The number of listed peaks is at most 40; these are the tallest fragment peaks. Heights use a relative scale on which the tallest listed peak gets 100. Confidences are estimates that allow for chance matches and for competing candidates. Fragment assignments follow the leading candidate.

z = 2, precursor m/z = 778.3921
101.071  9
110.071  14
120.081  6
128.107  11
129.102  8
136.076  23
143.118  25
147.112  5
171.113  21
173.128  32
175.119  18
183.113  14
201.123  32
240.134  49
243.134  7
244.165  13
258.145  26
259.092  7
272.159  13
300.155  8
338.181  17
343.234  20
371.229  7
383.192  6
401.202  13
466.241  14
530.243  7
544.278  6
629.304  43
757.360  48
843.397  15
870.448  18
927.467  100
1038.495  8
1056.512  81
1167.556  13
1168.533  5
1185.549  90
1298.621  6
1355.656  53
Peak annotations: y1 +R 175.119, y2 +Y 338.181, y3 +Q 466.241, y5 +QY 757.360, y6 +L 870.448, y8 +EG 1056.512, y9 +E 1185.549, y10 +L 1298.621, y11 +G 1355.656, b2 +VT 201.123, b3 +G 258.145, b4 +L 371.229, b9 927.467, y8-18 1038.495, y9-17 1168.533, b2-18 183.113, b3-18 240.134, a2 173.128, a4 343.234, GL-28 internal 143.118, GL internal 171.113, LE internal 243.134, EE internal 259.092, TGL internal 272.159, GLE internal 300.155, TGLE internal 401.202, imm. Q 101.071, imm. Y 136.076
ID: VTGLEEGLQYQYR 0.99
Chemical formula: C69H106N18O23; Theoretical neutral mass: 1554.7678 Da; Bonds covered: 10 of 12; From protein: Titin isoform X1 (ttn.2, A0AC58GHF7); Protein positions: 24346-24358; Observed mass: 1554.770 Da; Order not shown by the fragments: V1-T2, E6-G7

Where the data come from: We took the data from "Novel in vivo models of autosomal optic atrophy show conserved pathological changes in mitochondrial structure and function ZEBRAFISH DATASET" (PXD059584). The sample originates from Danio rerio. The sample: material: larval heads. The sample was digested using trypsin. For these measurements the instrument was Q Exactive. Peaks come from MaxQuant's processed lists, in which most multiply charged fragments are given as 1+.